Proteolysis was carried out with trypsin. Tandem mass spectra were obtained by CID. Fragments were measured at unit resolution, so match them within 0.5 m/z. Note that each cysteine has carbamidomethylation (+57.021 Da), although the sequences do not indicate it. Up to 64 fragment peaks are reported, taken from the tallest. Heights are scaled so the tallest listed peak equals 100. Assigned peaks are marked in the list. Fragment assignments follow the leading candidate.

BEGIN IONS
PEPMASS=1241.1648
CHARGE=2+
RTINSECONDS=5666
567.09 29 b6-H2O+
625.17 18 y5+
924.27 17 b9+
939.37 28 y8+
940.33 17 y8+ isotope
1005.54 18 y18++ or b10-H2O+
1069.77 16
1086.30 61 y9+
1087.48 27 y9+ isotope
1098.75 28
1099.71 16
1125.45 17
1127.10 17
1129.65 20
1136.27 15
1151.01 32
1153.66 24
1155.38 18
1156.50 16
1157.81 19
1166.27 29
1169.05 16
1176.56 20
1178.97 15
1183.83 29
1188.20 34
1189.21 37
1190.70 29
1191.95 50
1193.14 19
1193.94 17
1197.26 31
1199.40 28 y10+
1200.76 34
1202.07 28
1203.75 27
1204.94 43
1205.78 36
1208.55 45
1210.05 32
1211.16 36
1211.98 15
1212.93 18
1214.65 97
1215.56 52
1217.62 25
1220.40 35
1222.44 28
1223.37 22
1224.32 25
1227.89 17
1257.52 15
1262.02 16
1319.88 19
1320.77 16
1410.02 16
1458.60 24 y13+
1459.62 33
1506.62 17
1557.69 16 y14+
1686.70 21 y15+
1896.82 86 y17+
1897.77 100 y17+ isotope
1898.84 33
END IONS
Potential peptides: {"LTEAGIPLEVTTGIFSNISSIYR": "90%"}
Calculated mass: 2480.3163 Da; Mass error: -0.5 ppm; Intensity explained: 27%; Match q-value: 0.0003; Observed mass: 2480.315 Da; Order taken from the database: L1-I6, P7-L8, T11-G13, S16-I18, S19-R23